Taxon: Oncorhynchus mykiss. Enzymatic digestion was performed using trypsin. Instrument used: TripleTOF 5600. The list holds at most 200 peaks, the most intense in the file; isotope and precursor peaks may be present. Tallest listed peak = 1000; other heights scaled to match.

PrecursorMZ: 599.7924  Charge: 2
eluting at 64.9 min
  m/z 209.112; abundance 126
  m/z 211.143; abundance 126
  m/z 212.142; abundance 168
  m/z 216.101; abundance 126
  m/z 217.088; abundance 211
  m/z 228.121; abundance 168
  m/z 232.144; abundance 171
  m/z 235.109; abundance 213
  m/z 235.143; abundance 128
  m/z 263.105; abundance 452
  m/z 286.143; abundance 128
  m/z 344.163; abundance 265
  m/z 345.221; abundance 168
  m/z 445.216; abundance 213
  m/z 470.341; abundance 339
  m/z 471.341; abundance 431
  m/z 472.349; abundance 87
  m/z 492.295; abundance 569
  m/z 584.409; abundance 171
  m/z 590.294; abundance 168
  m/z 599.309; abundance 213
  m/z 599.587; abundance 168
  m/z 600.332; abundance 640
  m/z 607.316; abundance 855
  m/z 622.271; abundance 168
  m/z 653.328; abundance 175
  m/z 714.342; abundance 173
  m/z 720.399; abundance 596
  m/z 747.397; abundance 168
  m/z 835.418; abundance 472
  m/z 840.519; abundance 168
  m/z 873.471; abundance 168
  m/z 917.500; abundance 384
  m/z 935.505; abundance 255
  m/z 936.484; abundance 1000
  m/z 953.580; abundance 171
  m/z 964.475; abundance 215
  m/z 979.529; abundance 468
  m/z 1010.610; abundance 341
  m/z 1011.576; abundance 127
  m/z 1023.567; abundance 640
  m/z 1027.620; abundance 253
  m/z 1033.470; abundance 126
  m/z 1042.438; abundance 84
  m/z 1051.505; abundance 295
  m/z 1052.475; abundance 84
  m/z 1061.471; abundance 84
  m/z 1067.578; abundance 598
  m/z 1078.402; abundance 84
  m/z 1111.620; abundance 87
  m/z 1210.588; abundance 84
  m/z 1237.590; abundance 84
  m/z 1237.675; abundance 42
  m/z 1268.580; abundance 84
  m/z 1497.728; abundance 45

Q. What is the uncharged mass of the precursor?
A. Neutral mass = 2 × (m/z − 1.00728) = 1197.570 Da.

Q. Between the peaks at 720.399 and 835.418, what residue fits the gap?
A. The distance between the peaks is 115.019, which fits the residue mass of aspartate (D), 115.027.

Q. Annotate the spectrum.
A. 232.144 y2 | 235.109 a2 | 263.105 b2 | 345.221 y3 | 492.295 y4 | 590.294 y5-NH3 | 607.316 y5 | 720.399 y6 | 835.418 y7 | 936.484 y8 | 1051.505 y9

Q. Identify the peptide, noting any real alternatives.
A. FDTDIDFLGR
Confidence in the match: 99%